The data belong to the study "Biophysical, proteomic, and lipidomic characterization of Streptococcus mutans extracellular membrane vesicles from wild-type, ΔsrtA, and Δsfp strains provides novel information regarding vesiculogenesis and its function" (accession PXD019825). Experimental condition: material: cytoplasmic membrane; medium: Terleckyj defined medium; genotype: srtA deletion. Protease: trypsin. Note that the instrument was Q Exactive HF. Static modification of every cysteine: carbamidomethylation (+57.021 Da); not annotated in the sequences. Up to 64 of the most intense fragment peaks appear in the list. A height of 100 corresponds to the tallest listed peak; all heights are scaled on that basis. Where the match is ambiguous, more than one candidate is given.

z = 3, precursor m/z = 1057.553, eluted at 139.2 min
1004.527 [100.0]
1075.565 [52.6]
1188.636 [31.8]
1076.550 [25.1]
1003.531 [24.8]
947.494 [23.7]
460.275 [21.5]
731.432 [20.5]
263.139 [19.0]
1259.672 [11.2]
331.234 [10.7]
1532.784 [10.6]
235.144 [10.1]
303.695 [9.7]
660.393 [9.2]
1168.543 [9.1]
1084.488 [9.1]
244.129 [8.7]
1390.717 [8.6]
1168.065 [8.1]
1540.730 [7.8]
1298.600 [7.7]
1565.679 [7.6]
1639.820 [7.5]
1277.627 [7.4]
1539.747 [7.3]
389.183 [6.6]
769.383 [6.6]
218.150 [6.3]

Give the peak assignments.
218.150 (y2) | 331.234 (y3) | 460.275 (y4) | 660.393 (y6) | 731.432 (y7) | 947.494 (y9) | 1004.527 (y10) | 1075.565 (y11) | 1188.636 (y12) | 1259.672 (y13) | 1390.717 (y14) | 1532.784 (y16) | 263.139 (b2) | 1084.488 (b9) | 1298.600 (b11) | 1539.747 (b13) | 235.144 (a2) | 244.129 (int DK)

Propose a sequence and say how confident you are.
#1 VYATYTQEQVDKIVAAMALAGSEASLQ[Deamidated]LAK: very strong, 98%

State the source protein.
Aldehyde-alcohol dehydrogenase (adhE, A0AAX1K2M4), residues 33 to 62.

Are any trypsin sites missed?
The missed-cleavage count is 1, with no cut after K12.

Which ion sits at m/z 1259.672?
mz=1259.672; ion=y13; description=the last 13 residues (ALAGSEASLQLAK), charge 1+